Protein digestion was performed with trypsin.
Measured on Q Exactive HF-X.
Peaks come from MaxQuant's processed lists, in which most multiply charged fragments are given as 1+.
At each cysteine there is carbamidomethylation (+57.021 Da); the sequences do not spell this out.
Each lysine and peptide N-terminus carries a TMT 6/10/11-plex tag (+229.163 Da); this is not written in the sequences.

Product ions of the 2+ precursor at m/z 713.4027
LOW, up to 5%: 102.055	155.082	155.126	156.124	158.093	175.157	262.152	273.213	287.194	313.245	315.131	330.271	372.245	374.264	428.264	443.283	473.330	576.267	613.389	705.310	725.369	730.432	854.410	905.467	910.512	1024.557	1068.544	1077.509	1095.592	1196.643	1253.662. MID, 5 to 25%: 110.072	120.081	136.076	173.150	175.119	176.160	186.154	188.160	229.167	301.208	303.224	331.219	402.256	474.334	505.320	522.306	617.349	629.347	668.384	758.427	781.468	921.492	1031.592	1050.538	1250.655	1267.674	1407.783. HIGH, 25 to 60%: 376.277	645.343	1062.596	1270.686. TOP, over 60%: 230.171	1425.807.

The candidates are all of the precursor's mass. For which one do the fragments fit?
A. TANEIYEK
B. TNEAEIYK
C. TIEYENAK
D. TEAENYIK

Answer: A
Ion matches (b and y): 13 for A, 6 for B, 4 for C and 4 for D.

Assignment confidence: 99%
Identified fragments: 102.06 -> imm E | 136.08 -> imm Y | 230.17 -> whole tag | 303.22 -> a1 | 315.13 -> internal ANE | 331.22 -> b1 | 374.26 -> a2 | 376.28 -> y1 | 402.26 -> b2 | 505.32 -> y2 | 617.35 -> a4 | 645.34 -> b4 | 668.38 -> y3 | 730.43 -> a5 | 758.43 -> b5 | 781.47 -> y4 | 910.51 -> y5 | 921.49 -> b6 | 1024.56 -> y6 | 1050.54 -> b7 | 1095.59 -> y7 | 1425.81 -> parent